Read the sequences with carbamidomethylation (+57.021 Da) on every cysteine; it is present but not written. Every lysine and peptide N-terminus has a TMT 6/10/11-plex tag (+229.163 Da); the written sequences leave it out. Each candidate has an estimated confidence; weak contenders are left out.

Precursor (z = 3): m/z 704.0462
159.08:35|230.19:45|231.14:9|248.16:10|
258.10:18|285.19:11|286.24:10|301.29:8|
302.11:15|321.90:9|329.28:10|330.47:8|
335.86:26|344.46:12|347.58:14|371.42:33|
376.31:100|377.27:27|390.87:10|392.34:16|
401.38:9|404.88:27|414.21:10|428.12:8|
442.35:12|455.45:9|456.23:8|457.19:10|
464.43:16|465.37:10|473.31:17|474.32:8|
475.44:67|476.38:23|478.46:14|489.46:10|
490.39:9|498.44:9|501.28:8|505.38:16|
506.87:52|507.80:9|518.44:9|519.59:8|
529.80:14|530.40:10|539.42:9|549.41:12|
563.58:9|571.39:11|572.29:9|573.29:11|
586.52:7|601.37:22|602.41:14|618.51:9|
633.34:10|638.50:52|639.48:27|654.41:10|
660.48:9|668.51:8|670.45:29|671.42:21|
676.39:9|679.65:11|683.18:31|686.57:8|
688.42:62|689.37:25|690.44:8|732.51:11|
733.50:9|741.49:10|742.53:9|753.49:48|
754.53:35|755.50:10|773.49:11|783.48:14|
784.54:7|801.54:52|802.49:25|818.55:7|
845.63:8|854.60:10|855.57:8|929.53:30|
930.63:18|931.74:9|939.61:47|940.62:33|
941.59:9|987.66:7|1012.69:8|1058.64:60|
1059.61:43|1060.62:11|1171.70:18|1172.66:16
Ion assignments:
159.08 → imm(W)
376.31 → y1
377.27 → y1 13C
473.31 → b2
475.44 → y2
476.38 → y2 13C
529.80 → b7 2+
586.52 → b8 2+
601.37 → b3
638.50 → y3
639.48 → y3 13C
660.48 → a4
670.45 → b4-H2O or b9-H2O 2+
679.65 → b9 2+
688.42 → b4
689.37 → b4 13C
753.49 → y4
773.49 → a5
783.48 → b5-H2O
801.54 → b5
802.49 → b5 13C
818.55 → b11 2+
929.53 → b6
930.63 → b6 13C
939.61 → y5
940.62 → y5 13C
1058.64 → b7
1059.61 → b7 13C
1171.70 → b8
1172.66 → b8 13C
Proposed sequence: NEQSLQEIWDYVK 99%
Formula: C90[13C]8H150N20[15N]2O29; Calculated mass: 2109.1148 Da; Mass error: +0.9 ppm; Matched intensity: 51%; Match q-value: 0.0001; From protein: LINE-1 retrotransposable element ORF1 protein (L1RE1, Q9UN81); Protein's organism: Homo sapiens; Neutral mass: 2109.117 Da

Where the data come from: Sample source (organism): Homo sapiens. Digestion protease: trypsin. Fragment spectra were generated by HCD and measured on Orbitrap Fusion. Low-resolution MS/MS; allow 0.5 m/z on fragment masses.